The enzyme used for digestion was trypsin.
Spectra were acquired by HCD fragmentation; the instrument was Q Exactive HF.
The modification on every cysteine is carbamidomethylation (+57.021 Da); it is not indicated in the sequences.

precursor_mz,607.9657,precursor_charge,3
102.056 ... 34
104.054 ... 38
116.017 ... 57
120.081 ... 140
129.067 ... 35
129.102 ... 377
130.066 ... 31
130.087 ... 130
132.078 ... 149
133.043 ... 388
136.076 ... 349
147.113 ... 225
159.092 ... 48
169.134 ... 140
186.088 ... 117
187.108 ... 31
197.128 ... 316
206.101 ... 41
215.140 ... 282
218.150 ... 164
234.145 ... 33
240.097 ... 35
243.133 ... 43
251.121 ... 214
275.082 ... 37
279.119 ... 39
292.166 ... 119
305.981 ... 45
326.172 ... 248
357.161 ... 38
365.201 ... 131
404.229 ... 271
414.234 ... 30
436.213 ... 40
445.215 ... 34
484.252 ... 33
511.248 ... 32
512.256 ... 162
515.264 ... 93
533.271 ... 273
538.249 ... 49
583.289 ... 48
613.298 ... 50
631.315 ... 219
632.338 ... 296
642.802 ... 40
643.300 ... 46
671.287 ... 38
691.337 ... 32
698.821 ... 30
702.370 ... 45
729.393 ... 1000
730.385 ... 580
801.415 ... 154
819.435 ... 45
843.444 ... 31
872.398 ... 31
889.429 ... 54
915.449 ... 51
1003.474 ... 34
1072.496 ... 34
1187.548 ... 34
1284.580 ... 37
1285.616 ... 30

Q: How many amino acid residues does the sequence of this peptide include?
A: A total of 15 residues.

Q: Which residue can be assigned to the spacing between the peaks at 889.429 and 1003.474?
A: The two peaks differ by 114.045; this matches asparagine (N), residue mass 114.043.

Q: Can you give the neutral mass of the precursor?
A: It is 1820.875 Da, since (m/z − 1.00728) × 3 gives that value.

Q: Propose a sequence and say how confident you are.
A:
1. ELYKDVANCPVEWAK, probability 0.99

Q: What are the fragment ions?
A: 102.056 a1, 129.102 y1-H2O, 130.087 y1-NH3, 133.043 imm C(cam), 136.076 imm Y, 147.113 y1, 159.092 imm W, 169.134 internal PV-CO, 186.088 internal AN, 197.128 internal PV, 215.140 a2, 218.150 y2, 243.133 b2, 275.082 internal NC, 292.166 internal YK, 326.172 internal PVE, 357.161 internal CPV, 365.201 y6++, 404.229 y3, 414.234 internal KDVA, 436.213 y7-H2O++, 445.215 y7++, 515.264 y4-H2O, 533.271 y4, 538.249 b9-H2O++, 583.289 internal PVEWA, 631.315 b5-H2O, 632.338 y5, 729.393 y6, 730.385 b6-H2O, 801.415 b7-H2O, 819.435 b7, 872.398 y7-NH3, 889.429 y7, 915.449 b8-H2O, 1003.474 y8

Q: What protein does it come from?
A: Bifunctional carbon monoxide dehydrogenase/acetyl-CoA synthase, subunit delta (CD630_07250, Q189S1), residues 67 to 81.